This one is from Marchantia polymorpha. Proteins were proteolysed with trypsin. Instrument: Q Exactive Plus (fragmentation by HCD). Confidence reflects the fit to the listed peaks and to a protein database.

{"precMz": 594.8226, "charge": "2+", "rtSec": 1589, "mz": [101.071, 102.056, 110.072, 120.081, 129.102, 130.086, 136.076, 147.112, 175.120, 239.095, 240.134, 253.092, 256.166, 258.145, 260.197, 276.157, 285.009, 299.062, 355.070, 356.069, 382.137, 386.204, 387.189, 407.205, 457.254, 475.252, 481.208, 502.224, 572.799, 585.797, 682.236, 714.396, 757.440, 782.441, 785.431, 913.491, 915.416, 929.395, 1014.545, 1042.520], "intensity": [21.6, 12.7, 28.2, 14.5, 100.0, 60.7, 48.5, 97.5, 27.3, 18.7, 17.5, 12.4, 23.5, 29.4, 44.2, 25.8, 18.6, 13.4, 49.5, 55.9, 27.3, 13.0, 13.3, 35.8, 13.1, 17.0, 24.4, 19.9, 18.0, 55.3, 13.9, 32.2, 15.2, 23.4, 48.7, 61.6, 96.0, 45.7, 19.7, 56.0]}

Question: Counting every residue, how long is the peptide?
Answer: A total of 10 residues.

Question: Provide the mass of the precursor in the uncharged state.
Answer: (m/z − 1.00728) × 2 = 1187.631 Da.

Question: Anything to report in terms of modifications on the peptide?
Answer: No.

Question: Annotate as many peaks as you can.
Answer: [(147.112, "y1"), (276.157, "y2"), (475.252, "y4"), (782.441, "y7"), (407.205, "b3"), (714.396, "b6"), (785.431, "b7"), (913.491, "b8"), (457.254, "b8^2+"), (1042.520, "b9"), (129.102, "y1-H2O"), (130.086, "y1-NH3"), (258.145, "y2-H2O"), (386.204, "y3-H2O"), (387.189, "y3-NH3"), (757.440, "a7"), (1014.545, "a9"), (101.071, "Q immonium"), (102.056, "E immonium"), (136.076, "Y immonium")]

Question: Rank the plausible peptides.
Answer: YSRPPLAQEK - 99%

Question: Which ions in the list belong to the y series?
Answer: y1, y2, y4 and y7.

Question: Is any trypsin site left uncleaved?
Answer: Zero missed sites.

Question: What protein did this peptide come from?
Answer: Uncharacterized protein (AXG93_2543s1150, A0A176VP09), residues 100 to 109.

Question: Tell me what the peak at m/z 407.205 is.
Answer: That's b3 at m/z 407.205, in other words the first 3 residues (YSR), charge 1+.